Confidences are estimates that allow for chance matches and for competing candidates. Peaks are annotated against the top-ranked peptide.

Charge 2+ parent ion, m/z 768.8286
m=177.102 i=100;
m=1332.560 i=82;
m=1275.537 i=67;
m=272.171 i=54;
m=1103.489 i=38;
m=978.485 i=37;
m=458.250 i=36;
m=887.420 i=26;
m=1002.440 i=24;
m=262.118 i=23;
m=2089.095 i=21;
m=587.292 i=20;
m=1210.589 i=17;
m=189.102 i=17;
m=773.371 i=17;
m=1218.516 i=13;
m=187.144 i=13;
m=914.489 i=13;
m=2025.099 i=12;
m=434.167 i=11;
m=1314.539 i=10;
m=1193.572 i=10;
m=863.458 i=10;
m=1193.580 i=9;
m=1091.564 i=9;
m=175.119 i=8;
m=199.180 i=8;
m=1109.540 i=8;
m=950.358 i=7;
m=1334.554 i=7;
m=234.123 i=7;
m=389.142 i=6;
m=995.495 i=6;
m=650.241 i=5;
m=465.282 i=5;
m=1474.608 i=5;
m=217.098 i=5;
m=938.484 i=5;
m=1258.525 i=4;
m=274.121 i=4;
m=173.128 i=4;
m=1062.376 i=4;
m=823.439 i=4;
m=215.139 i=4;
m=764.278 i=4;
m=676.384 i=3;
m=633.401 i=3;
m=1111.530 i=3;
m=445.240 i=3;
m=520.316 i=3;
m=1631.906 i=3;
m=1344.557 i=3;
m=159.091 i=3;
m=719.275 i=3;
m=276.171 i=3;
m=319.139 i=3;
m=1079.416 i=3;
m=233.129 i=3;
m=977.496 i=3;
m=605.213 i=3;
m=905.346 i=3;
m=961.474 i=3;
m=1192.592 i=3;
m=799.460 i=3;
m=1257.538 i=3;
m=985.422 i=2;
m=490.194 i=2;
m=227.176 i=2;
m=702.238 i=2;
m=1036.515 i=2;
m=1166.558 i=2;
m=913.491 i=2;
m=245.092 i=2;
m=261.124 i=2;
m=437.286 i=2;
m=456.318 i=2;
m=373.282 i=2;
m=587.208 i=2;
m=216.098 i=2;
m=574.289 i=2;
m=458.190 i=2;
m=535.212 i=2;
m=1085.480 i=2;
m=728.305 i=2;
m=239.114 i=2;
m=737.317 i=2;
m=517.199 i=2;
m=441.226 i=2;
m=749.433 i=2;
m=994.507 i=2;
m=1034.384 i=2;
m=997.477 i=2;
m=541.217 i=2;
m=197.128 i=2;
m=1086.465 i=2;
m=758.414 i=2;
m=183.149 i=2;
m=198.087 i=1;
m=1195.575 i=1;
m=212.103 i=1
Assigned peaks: y1 = 175.119; y2 = 272.171; y3 = 458.250; y4 = 587.292; y5 = 773.371; y6 = 887.420; y7 = 1002.440; y8 = 1103.489; y9 = 1218.516; y10 = 1275.537; y11 = 1332.560; b2 = 262.118; b3 = 319.139; b4 = 434.167; b5 = 535.212; b6 = 650.241; b7 = 764.278; b8 = 950.358; y3-NH3 = 441.226; y7-NH3 = 985.422; y8-H2O = 1085.480; y8-NH3 = 1086.465; y10-H2O = 1257.538; y11-H2O = 1314.539; b5-H2O = 517.199; b9-NH3 = 1062.376; a1 = 177.102; a2 = 234.123; immonium W = 159.091
Proposed peptide: [Carbamidomethyl]-FGGDTDNWEWPR (65%); or something else (35%)

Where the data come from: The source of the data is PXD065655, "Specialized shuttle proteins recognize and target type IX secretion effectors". Sample source (organism): Flavobacterium johnsoniae. For digestion, trypsin was used. For these measurements the instrument was Q Exactive Plus. The peak lists were processed by MaxQuant, which moves fragments of known charge to their 1+ m/z.